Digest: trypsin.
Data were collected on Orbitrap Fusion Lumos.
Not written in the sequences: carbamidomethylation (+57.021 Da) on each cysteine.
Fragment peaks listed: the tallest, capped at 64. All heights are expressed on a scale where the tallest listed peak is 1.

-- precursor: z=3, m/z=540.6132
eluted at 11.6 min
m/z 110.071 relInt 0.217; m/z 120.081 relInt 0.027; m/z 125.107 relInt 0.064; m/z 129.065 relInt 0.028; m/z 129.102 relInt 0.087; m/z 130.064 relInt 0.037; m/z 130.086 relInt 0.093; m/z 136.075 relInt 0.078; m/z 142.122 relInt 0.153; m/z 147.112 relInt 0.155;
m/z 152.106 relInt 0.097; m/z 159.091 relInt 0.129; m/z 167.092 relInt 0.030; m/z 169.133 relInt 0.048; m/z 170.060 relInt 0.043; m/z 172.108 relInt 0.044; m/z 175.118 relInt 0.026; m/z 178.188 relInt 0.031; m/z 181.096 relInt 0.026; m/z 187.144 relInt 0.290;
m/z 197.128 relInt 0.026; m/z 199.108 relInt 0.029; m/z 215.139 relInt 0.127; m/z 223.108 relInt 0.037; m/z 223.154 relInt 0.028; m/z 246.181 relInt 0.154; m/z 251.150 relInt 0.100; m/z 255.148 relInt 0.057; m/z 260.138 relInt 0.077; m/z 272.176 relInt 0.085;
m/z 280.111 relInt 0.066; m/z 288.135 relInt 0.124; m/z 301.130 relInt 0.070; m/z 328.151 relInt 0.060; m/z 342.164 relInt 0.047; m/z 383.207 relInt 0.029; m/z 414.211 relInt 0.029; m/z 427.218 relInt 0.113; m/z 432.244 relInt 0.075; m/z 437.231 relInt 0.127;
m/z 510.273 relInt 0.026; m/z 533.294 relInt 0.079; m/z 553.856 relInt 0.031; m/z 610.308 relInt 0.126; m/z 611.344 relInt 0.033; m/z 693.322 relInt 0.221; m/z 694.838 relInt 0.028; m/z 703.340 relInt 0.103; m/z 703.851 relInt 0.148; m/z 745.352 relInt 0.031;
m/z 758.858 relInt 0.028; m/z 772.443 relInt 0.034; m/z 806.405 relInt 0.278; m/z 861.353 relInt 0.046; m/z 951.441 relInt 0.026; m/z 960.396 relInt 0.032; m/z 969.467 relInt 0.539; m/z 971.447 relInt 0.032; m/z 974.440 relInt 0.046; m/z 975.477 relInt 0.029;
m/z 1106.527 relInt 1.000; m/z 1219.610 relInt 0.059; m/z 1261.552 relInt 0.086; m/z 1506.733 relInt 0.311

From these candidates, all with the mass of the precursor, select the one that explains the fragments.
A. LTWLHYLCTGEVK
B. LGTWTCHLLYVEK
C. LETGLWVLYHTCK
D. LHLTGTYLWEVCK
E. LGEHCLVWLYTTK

A. Matched b and y ions: 12 for A, 3 for B, 5 for C, 3 for D and 2 for E.

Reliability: 0.99
Peak labels: [(110.071, "immonium H"), (129.102, "y1-H2O"), (130.086, "y1-NH3"), (136.075, "immonium Y"), (147.112, "y1"), (159.091, "immonium W"), (187.144, "a2"), (197.128, "b2-H2O"), (215.139, "b2"), (223.154, "internal LH-CO"), (246.181, "y2"), (251.150, "internal LH"), (260.138, "internal TW-CO"), (288.135, "internal TW"), (301.130, "internal HY"), (383.207, "b3-H2O"), (414.211, "internal LHY"), (432.244, "y4"), (437.231, "internal WLH"), (533.294, "y5"), (610.308, "y10(2+)"), (693.322, "y6"), (694.838, "y11-NH3(2+)"), (745.352, "y12-NH3(2+)"), (806.405, "y7"), (969.467, "y8"), (1106.527, "y9"), (1219.610, "y10"), (1506.733, "y12")]